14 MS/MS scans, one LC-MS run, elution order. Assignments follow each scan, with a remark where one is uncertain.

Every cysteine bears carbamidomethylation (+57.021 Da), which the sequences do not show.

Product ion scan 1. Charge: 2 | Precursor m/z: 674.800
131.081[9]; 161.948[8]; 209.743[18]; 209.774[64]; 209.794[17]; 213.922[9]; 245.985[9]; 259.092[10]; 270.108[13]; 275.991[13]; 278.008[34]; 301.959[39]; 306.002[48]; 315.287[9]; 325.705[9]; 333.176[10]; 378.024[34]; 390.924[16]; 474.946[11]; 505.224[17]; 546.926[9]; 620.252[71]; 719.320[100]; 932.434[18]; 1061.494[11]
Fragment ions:
333.176,y3
505.224,y5
620.252,y6
719.320,y7
932.434,y9
270.108,b3-H2O
131.081,a2
259.092,int EE
Peptide: ASEENVVN[+0.9840]GDGEK
Probability: 0.99
Modified residues: deamidation on N8
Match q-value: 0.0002

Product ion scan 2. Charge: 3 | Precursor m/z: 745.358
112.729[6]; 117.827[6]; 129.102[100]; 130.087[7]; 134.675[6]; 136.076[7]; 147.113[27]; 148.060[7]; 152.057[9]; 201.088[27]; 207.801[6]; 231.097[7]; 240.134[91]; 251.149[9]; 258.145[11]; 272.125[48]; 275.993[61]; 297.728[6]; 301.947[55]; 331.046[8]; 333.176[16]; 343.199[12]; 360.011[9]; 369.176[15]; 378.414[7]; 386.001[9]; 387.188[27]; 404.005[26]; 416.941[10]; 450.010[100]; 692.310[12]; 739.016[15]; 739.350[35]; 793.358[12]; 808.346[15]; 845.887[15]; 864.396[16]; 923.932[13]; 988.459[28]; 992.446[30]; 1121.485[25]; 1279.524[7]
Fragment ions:
147.113,y1
333.176,y3
845.887,y15^2+
923.932,y17^2+
988.459,y18^2+
258.145,b2
387.188,b3
129.102,y1-H2O
130.087,y1-NH3
240.134,b2-H2O
369.176,b3-H2O
739.016,prec-H2O^3+
739.350,prec-NH3^3+
272.125,int AEA
Peptide: EKEGVTEIAEAEKENNEGEK via the M+1 peak
Probability: 0.90
Modified residues: none
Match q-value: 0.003

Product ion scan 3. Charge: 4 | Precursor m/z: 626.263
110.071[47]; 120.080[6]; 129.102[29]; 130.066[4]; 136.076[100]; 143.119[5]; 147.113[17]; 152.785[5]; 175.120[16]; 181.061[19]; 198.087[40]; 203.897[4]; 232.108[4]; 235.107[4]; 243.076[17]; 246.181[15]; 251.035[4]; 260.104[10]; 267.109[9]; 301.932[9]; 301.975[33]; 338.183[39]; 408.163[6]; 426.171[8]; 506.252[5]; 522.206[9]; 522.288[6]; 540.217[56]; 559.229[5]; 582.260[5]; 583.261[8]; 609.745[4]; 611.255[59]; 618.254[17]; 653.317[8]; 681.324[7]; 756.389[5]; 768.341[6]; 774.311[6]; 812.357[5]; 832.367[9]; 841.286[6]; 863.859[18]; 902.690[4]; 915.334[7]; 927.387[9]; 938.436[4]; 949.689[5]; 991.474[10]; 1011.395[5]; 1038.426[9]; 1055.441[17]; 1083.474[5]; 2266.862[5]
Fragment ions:
147.113,y1
246.181,y2
522.288,y4
1083.474,y8
863.859,y13^2+
426.171,b5
540.217,b6
611.255,b7
774.311,b8
129.102,y1-H2O
408.163,b5-H2O
522.206,b6-H2O
235.107,int AY
267.109,int EH
110.071,immonium H
120.080,immonium F
136.076,immonium Y
Peptide: HGGSSNAYTEM[+15.9949]EHTCYHFEVK via the M+2 peak
Probability: 0.90
Modified residues: oxidation on M11
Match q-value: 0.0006

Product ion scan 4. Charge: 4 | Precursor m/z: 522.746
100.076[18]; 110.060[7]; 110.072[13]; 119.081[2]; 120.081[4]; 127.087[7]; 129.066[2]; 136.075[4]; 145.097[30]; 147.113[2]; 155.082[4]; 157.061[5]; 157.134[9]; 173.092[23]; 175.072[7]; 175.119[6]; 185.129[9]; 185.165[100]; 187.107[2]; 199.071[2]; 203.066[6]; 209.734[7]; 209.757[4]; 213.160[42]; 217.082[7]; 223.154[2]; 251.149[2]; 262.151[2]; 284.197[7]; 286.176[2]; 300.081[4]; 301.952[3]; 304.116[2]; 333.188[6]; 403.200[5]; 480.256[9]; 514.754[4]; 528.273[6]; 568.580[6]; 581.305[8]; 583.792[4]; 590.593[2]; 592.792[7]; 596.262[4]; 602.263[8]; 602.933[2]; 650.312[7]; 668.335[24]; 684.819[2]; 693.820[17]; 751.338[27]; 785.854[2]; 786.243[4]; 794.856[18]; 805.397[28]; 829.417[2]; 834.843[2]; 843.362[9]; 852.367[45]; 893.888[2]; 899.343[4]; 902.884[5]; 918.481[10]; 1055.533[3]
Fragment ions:
175.119,y1
262.151,y2
333.188,y3
480.256,y4
581.305,y5
668.335,y6
805.397,y7
403.200,y7^2+
918.481,y8
1055.533,y9
528.273,y9^2+
592.792,y10^2+
650.312,y11^2+
693.820,y12^2+
751.338,y13^2+
794.856,y14^2+
852.367,y15^2+
568.580,y15^3+
902.884,y16^2+
602.263,y16^3+
213.160,b2
284.197,b3
583.792,y10-H2O^2+
684.819,y12-H2O^2+
785.854,y14-H2O^2+
843.362,y15-H2O^2+
893.888,y16-H2O^2+
185.165,a2
145.097,int AT-CO
155.082,int AT-H2O
157.134,int LA-CO
173.092,int AT
175.072,int N[+0.9840]S-CO
185.129,int LA
199.071,int TN[+0.9840]-H2O
203.066,int N[+0.9840]S
217.082,int TN[+0.9840]
223.154,int HL-CO
251.149,int HL
286.176,int LAT
304.116,int TN[+0.9840]S
110.072,immonium H
120.081,immonium F
Peptide: VLATN[+0.9840]SDSDEHLHSTFASR
Probability: 0.90
Modified residues: deamidation on N5

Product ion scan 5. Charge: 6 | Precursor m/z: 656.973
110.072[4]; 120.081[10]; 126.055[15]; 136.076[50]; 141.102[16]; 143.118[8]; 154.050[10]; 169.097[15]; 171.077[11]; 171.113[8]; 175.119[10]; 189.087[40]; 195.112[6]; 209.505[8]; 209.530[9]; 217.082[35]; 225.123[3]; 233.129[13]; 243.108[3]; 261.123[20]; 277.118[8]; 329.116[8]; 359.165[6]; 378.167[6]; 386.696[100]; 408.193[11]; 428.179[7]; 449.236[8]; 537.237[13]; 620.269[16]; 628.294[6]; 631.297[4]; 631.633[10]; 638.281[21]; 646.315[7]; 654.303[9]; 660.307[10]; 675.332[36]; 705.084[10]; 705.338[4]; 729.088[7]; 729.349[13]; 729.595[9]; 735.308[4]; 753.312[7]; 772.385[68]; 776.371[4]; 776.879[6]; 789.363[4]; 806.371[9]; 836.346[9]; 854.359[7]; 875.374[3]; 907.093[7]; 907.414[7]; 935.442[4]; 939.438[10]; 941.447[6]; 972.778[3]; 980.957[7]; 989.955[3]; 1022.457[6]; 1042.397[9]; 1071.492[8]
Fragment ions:
175.119,y1
449.236,y3
225.123,y3^2+
675.332,y5
772.385,y6
386.696,y6^2+
935.442,y7
789.363,y13^2+
907.093,y24^3+
939.438,y25^3+
217.082,b2
753.312,b6
854.359,b7
1022.457,b9
735.308,b6-H2O
836.346,b7-H2O
189.087,a2
141.102,int PA-CO
169.097,int PA
195.112,int PP
233.129,int PY-CO
261.123,int PY
277.118,int FE
378.167,int FET
408.193,int PYF
428.179,int SPNE
537.237,int EPYF
638.281,int PYFET
110.072,immonium H
120.081,immonium F
136.076,immonium Y
Peptide: SEPYFETPAPPPSFGHVSHVGHQSPNESYPPEHHR via the M+2 peak
Probability: 0.85
Modified residues: none
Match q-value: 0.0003

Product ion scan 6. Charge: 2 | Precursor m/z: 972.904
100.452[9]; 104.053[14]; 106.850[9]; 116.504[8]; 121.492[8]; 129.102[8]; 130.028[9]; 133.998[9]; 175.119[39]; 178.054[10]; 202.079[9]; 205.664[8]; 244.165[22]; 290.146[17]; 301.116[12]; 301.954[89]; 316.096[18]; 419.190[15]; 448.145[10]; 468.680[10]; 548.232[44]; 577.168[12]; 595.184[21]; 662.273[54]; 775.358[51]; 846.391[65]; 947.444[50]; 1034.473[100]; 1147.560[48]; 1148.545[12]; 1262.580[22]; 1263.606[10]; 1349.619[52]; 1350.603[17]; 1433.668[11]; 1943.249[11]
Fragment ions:
175.119,y1
290.146,y2
419.190,y3
548.232,y4
662.273,y5
775.358,y6
846.391,y7
947.444,y8
1034.473,y9
1147.560,y10
1262.580,y11
1349.619,y12
448.145,b4
595.184,b5
316.096,b3-H2O
577.168,b5-H2O
104.053,immonium M
Peptide: DSMNM[+15.9949]SDLSTALNEEDR via the M+1 peak
Probability: 0.99
Modified residues: oxidation on M5
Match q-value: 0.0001

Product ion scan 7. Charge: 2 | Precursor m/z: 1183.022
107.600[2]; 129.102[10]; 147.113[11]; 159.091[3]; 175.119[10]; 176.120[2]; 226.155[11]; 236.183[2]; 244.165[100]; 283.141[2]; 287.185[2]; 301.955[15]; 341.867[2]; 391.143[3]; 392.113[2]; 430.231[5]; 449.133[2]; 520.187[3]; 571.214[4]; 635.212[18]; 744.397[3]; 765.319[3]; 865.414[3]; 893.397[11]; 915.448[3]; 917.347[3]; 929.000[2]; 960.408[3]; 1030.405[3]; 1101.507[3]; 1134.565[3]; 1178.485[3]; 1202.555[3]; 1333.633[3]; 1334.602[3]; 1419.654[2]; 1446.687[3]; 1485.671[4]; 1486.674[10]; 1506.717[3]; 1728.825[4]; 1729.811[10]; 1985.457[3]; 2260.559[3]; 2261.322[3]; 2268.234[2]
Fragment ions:
147.113,y1
244.165,y2
430.231,y4
744.397,y8
915.448,y10
1101.507,y12
1202.555,y13
1446.687,y15
1728.825,y18
391.143,b3
520.187,b4
635.212,b5
917.347,b8
129.102,y1-H2O
226.155,y2-H2O
571.214,b5-CH4SO
283.141,int PGQ
392.113,int M[+15.9949]ED
449.133,int GM[+15.9949]ED
159.091,immonium W
Peptide: WGM[+15.9949]EDPGQLMTGEGNASGVADPK via the M+2 peak
Probability: 0.75
Other candidates: W[+15.9949]GMEDPGQLMTGEGNASGVADPK via the M+2 peak, 0.20

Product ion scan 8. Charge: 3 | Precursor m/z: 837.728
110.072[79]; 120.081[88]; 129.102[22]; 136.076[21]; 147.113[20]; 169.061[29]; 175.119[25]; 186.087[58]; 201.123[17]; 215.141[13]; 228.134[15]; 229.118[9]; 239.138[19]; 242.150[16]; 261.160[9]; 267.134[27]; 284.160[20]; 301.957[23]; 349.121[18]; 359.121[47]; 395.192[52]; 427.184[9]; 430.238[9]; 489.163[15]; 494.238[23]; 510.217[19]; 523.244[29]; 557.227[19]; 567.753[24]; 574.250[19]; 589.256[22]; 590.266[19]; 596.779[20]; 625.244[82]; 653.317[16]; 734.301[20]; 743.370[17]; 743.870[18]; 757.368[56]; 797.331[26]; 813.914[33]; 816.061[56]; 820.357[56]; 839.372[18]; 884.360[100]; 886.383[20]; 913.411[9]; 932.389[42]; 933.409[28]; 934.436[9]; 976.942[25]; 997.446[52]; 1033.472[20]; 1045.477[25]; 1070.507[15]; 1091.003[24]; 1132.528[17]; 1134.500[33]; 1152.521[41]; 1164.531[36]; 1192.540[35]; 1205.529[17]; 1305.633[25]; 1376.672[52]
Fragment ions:
175.119,y1
494.238,y4
797.331,y7
884.360,y8
997.446,y9
1134.500,y10
567.753,y10^2+
1205.529,y11
589.256,b5
932.389,b8
1045.477,b9
523.244,b9^2+
1192.540,b10
596.779,b10^2+
1305.633,b11
653.317,b11^2+
1376.672,b12
757.368,b13^2+
813.914,b14^2+
430.238,y4-CH4SO
820.357,y8-CH4SO
1070.507,y10-CH4SO
816.061,prec-CH4SO^3+
201.123,int IS
229.118,int VE
261.160,int LF
110.072,immonium H
120.081,immonium F
Peptide: RESTDVEDLFIAHISGMDTM[+15.9949]AR via the M+1 peak
Probability: 0.95
Modified residues: oxidation on M20
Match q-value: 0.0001

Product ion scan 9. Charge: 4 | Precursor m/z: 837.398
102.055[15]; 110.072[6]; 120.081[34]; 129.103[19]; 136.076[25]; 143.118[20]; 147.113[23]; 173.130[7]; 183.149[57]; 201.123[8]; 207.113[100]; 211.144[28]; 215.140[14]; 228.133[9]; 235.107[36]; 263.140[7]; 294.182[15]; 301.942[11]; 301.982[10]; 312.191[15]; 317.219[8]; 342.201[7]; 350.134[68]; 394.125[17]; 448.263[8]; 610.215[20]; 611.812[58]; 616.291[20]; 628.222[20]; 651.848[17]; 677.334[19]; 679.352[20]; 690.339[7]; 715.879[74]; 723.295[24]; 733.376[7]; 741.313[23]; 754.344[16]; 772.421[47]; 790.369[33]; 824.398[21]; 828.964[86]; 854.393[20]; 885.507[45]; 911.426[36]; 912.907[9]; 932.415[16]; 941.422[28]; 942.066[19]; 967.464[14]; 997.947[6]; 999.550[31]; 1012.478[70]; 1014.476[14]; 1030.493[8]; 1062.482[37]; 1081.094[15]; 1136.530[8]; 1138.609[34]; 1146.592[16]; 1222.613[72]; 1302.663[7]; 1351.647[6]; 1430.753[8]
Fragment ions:
147.113,y1
317.219,y3
448.263,y4
677.334,y6
824.398,y7
911.426,y8
1012.478,y9
1222.613,y11
611.812,y11^2+
1351.647,y12
616.291,b12^2+
754.344,b14^2+
912.907,b17^2+
941.422,b18^2+
1062.482,b20^2+
129.103,y1-H2O
932.415,b18-H2O^2+
294.182,int PIT-H2O
312.191,int PIT
102.055,immonium E
120.081,immonium F
Peptide: RGGGAM[+15.9949]DDDKLVFETTDGIEPITSFNDMGIK via the M+1 peak
Probability: 0.90
Modified residues: oxidation on M6
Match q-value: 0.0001

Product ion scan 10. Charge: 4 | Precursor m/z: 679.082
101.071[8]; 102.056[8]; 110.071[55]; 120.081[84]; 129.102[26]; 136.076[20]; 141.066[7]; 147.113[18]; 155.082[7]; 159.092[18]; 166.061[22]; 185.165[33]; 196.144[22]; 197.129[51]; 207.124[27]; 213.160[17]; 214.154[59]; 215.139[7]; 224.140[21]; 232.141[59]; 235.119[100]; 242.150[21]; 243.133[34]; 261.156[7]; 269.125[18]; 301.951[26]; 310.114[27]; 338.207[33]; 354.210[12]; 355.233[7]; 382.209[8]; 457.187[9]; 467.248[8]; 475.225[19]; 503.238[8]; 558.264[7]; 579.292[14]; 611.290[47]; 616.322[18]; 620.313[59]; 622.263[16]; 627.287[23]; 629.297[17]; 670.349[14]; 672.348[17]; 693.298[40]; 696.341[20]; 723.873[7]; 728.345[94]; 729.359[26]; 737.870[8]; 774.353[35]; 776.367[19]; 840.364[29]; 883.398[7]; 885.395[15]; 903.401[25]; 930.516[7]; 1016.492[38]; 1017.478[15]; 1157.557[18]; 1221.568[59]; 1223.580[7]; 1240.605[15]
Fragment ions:
232.141,y2
475.225,y4
622.263,y5
693.298,y6
840.364,y7
1221.568,y11
611.290,y11^2+
728.345,y13^2+
242.150,b2
355.233,b3
558.264,y5-CH4SO
629.297,y6-CH4SO
776.367,y7-CH4SO
579.292,y11-CH4SO^2+
696.341,y13-CH4SO^2+
224.140,b2-H2O
338.207,b3-NH3
467.248,b4-NH3
670.349,b6-H2O
930.516,b8-H2O
1240.605,b11-NH3
620.313,b11-H2O^2+
737.870,b13-NH3^2+
101.071,a1
214.154,a2
155.082,int PG
207.124,int PH-CO
215.139,int LE-CO
235.119,int PH
243.133,int LE
269.125,int PGN
310.114,int HGD
382.209,int PGNI
503.238,int PHPGN
616.322,int PHPGNI
102.056,immonium E
110.071,immonium H
120.081,immonium F
Peptide: QLLEFGLFHGDPHPGNIFAM[+15.9949]QDGR via the M+1 peak
Probability: 0.90
Modified residues: oxidation on M20
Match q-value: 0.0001

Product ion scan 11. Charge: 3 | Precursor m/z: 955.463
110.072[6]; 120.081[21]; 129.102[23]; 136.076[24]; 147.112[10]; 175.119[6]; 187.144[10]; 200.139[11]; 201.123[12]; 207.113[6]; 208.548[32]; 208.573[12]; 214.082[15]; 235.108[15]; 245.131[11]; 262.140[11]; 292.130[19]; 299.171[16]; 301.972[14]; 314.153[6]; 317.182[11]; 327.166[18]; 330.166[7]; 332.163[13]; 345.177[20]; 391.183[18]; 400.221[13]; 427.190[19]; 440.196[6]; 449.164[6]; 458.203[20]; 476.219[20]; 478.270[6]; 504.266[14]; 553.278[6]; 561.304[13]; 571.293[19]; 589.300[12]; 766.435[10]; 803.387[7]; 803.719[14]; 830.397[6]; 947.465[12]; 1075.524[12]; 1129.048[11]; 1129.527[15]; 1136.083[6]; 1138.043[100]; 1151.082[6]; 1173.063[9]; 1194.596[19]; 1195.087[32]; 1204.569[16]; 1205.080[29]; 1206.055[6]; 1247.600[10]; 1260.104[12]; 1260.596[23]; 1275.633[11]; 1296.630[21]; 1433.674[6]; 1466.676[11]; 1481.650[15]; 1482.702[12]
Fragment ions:
147.112,y1
262.140,y2
391.183,y3
504.266,y4
947.465,y8
1075.524,y9
1275.633,y11
1138.043,y20^2+
1194.596,y21^2+
1260.104,y22^2+
345.177,b4
476.219,b5
589.300,b6
129.102,y1-H2O
1129.048,y20-H2O^2+
1129.527,y20-NH3^2+
214.082,b3-H2O
327.166,b4-H2O
458.203,b5-H2O
571.293,b6-H2O
317.182,a4
561.304,a6
201.123,int SL
207.113,int FS-CO
235.108,int FS
245.131,int LM
314.153,int SLM-H2O
332.163,int SLM
110.072,immonium H
120.081,immonium F
1195.087,y21^2+ iso1
1260.596,y22^2+ iso1
Peptide: GSSLMLPFSDEHSSLSLQESNIIEDK via the M+1 peak
Probability: 0.90
Modified residues: none
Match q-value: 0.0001

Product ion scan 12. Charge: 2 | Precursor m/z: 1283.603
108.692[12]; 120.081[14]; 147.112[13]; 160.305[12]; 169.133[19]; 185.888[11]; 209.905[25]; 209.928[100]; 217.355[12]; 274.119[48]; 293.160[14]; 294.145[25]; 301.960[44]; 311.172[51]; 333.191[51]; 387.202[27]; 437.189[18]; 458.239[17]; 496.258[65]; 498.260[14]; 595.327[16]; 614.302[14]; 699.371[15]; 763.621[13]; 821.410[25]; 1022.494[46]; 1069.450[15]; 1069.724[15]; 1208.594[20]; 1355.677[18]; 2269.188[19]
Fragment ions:
147.112,y1
333.191,y2
496.258,y3
595.327,y4
821.410,y6
1022.494,y8
1208.594,y10
1355.677,y11
311.172,b3
293.160,b3-H2O
294.145,b3-NH3
614.302,b6-H2O
120.081,immonium F
Peptide: NPVSSFSSFQEFSVSNPEVYWK via the M+1 peak
Probability: 0.90
Modified residues: none
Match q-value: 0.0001

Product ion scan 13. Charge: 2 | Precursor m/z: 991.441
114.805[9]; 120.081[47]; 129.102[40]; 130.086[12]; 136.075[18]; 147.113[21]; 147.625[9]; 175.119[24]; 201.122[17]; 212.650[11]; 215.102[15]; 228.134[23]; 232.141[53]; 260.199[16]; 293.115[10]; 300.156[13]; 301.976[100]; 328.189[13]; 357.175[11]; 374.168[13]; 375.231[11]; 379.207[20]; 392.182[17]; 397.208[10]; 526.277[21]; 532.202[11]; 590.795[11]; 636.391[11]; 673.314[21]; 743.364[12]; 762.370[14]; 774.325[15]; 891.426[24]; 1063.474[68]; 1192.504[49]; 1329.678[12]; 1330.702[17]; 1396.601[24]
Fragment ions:
175.119,y1
232.141,y2
379.207,y3
526.277,y4
673.314,y5
891.426,y7
1063.474,y9
1192.504,y10
1396.601,y12
215.102,b2
328.189,b3
397.208,b4-H2O
201.122,int LS
120.081,immonium F
Peptide: VDLSGNGFEGDAFM[+15.9949]FFGR
Probability: 0.99
Modified residues: oxidation on M14
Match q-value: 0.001
Cleavage: one end was not made by the enzyme

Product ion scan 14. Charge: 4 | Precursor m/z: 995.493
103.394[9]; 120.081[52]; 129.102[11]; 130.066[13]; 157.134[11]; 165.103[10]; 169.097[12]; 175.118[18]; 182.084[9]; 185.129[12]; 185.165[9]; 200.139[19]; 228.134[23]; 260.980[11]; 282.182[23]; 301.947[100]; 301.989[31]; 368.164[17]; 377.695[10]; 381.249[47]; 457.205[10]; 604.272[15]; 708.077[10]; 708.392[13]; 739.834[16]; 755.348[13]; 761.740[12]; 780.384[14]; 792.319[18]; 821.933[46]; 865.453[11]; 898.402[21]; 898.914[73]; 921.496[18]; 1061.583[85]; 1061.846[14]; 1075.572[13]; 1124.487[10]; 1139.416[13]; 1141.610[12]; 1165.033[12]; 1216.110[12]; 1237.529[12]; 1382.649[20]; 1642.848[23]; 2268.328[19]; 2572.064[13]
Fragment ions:
175.118,y1
1075.572,y9
1642.848,y14
821.933,y14^2+
1061.583,y19^2+
1141.610,y20^2+
228.134,b2
457.205,b4
604.272,b5
1237.529,b10
200.139,a2
282.182,int PAL
381.249,int PALV
120.081,immonium F
Peptide: NIDNFFNENEQIAFCPALVVPGIHYSDDKLLQTR via the M+1 peak
Probability: 0.85
Modified residues: only the fixed ones
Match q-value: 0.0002

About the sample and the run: Species sampled: Arabidopsis thaliana. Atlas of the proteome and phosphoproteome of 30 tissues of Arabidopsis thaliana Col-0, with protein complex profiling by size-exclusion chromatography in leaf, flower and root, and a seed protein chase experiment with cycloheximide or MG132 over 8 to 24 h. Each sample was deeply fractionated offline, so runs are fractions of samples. Experimental condition: strain: Columbia-0; genotype: wild type. Proteins were digested with trypsin. Instrument and fragmentation method: Q Exactive HF, HCD.